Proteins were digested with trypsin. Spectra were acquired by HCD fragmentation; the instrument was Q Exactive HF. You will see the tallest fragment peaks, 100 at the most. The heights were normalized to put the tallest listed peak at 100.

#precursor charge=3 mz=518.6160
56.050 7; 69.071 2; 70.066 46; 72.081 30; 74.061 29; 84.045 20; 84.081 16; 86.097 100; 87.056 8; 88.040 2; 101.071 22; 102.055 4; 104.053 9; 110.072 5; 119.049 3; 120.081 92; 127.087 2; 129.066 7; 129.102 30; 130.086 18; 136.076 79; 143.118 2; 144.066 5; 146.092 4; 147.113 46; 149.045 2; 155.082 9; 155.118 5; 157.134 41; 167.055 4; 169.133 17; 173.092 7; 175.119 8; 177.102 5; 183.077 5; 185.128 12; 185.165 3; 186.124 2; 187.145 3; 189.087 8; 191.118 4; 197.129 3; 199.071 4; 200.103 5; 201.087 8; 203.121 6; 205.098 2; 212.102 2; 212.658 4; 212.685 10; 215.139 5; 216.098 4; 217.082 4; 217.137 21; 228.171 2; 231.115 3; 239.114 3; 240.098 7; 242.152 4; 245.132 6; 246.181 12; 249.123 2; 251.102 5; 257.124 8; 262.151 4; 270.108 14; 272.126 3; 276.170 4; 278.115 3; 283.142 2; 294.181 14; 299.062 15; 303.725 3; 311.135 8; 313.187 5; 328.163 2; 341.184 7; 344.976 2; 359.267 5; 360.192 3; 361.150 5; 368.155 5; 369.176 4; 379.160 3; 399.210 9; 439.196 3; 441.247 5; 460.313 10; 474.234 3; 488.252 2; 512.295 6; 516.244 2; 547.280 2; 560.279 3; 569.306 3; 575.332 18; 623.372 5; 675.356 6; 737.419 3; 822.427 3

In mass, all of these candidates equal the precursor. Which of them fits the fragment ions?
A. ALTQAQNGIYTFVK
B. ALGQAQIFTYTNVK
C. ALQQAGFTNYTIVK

ALQQAGFTNYTIVK, option C. Count the b and y ions that match: 5 for A, 7 for B and 11 for C.

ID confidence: high, 99%
Labelled peaks:
immonium L/I	86.097
immonium F	120.081
immonium Y	136.076
y1	147.113
a2	157.134
y1-H2O	129.102
immonium V	72.081
y1^2	74.061
immonium Q	101.071
immonium Q-NH3	84.045
y1-NH3	130.086
immonium K-NH3	84.081
b2	185.128
y2	246.181
y4	460.313
immonium N	87.056
internal QQ	257.124
internal AG	129.066
internal GF-CO	177.102
y3	359.267
b3	313.187
b4	441.247
y5	623.372
internal TNY-H2O	361.150
internal TI	215.139
internal QA	200.103
internal LQ	242.152
internal TN	216.098
internal TNY	379.160
b6	569.306
internal TI-H2O	197.129
y6	737.419
internal TI-CO	187.145
internal NY	278.115
internal GF	205.098
internal FT	249.123
y2-H2O	228.171
internal QQA	328.163